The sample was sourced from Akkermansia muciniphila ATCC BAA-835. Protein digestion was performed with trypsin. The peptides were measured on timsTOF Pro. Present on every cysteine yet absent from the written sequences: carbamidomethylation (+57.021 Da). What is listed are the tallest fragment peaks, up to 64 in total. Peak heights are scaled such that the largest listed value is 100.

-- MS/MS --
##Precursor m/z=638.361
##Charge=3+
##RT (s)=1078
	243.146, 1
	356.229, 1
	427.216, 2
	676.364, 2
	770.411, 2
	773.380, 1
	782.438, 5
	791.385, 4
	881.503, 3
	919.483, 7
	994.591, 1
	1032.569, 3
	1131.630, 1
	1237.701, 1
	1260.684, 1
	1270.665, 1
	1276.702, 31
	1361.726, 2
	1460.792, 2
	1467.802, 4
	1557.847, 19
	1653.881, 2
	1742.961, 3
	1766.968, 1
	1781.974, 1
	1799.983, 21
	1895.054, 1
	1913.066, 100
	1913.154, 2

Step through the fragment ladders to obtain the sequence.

The uncharged mass of the precursor at m/z 638.361 (3+) is 1912.061 Da.

y fragments, read from the C-terminus, starting with one water and one proton (19.018):
y 676.364: +657.346 = an unresolved gap
y 791.385: +115.021 = D
y 919.483: +128.098 = K
y 1032.569: +113.086 = L/I
y 1131.630: +99.061 = V
y 1260.684: +129.054 = E
y 1361.726: +101.042 = T
y 1460.792: +99.066 = V
y 1557.847: +97.055 = P
y 1742.961: +185.114 = perhaps G + K (order unknown)
y 1799.983: +57.022 = G
Mass difference, last y ion to MH+: 113.09 = L/I

Beginning at a proton (1.007), read the b ions from the N-terminus:
b 356.229: +355.222 = an unresolved gap
b 782.438: +426.209 = an unresolved gap
b 881.503: +99.065 = V
b 994.591: +113.088 = L/I
b 1237.701: +243.110 = perhaps D + K, or G + W (order unknown)
b 1467.802: +230.101 = perhaps E + T, or M + V (order unknown)
b 1653.881: +186.079 = W
b 1766.968: +113.087 = L/I
Last b ion to MH+ minus water: 128.09 = K

Reading, N- to C-terminus: LG[gap 185.114]PVTEVLKD[gap 230.101]WLK (unresolved stretches are given as masses). Each L may be isoleucine.

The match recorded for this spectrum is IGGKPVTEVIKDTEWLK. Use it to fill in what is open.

GK weighs 185.116, for the gap of 185.114.
TE weighs 230.090, for the gap of 230.101.
The peptide's calculated mass is 1912.067 Da.

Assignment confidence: confident, 99%
Assignments: 243.146 (int. GGK), 356.229 (b4), 427.216 (int. PVTE), 676.364 (y5), 773.380 (y6-18), 782.438 (b8), 791.385 (y6), 881.503 (b9), 919.483 (y7), 994.591 (b10), 1032.569 (y8), 1131.630 (y9), 1237.701 (b12), 1260.684 (y10), 1361.726 (y11), 1460.792 (y12), 1467.802 (b14), 1557.847 (y13), 1653.881 (b15), 1742.961 (y15), 1766.968 (b16), 1781.974 (y16-18), 1799.983 (y16), 1913.066 (p)